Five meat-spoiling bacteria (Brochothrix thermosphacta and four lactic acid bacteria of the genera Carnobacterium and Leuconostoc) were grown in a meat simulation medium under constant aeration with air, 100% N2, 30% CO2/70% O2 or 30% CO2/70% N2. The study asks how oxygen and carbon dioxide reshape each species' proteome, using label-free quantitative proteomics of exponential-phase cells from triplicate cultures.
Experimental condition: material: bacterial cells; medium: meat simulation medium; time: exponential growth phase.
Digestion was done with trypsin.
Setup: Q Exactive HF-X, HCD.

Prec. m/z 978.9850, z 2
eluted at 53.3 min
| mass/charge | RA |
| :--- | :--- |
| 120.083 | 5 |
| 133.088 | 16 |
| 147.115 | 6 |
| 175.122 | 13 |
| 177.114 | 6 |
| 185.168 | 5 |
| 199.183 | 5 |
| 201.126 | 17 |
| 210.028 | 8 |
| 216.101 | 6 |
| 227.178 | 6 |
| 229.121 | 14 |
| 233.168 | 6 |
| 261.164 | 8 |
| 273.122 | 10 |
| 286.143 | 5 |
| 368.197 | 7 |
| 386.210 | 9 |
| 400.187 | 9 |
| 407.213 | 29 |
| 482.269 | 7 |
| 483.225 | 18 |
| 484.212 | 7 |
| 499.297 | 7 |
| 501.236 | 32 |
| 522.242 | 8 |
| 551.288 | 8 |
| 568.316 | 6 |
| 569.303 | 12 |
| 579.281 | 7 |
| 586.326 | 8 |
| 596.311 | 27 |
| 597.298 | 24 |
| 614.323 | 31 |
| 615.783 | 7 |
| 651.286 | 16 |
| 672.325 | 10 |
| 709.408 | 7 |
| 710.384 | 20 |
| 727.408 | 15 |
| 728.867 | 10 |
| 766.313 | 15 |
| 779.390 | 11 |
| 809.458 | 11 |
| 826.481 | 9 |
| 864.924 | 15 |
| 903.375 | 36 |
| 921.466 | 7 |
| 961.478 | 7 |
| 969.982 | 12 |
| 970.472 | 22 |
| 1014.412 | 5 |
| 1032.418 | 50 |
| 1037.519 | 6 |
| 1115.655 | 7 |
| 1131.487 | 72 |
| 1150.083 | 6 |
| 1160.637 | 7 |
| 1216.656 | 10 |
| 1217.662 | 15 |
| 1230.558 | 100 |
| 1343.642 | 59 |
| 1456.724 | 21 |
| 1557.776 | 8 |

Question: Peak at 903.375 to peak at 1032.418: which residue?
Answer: The observed gap, 129.043, agrees with the residue mass of glutamate (E), 129.043.

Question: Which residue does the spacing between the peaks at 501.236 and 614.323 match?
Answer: A gap of 113.087 fits leucine or isoleucine (L/I), residue mass 113.084.

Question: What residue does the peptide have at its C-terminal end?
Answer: Arginine, written R.

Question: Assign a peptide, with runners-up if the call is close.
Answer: DLGNTLIVVEHDEDTMR, 99%

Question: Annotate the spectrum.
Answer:
mz,ion
175.122,y1
407.213,y3
522.242,y4
651.286,y5
766.313,y6
903.375,y7
1032.418,y8
1131.487,y9
1230.558,y10
615.783,y10^2+
1343.642,y11
672.325,y11^2+
1456.724,y12
728.867,y12^2+
1557.776,y13
779.390,y13^2+
864.924,y15^2+
921.466,y16^2+
229.121,b2
286.143,b3
400.187,b4
501.236,b5
614.323,b6
727.408,b7
826.481,b8
1014.412,y8-H2O
483.225,b5-H2O
484.212,b5-NH3
596.311,b6-H2O
597.298,b6-NH3
710.384,b7-NH3
809.458,b8-NH3
201.126,a2
586.326,a6
969.982,precursor-H2O^2+
970.472,precursor-NH3^2+
199.183,int LI-CO
216.101,int NT
227.178,int LI
273.122,int GNT
386.210,int LGNT

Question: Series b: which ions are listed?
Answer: b2, b3, b4, b5, b6, b7 and b8.

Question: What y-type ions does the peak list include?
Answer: y1, y3, y4, y5, y6, y7, y8, y9, y10, y11, y12, y13, y15 and y16.

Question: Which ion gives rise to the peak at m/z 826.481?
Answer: The m/z 826.481 peak is b8, meaning the first 8 residues (DLGNTLIV), charge 1+.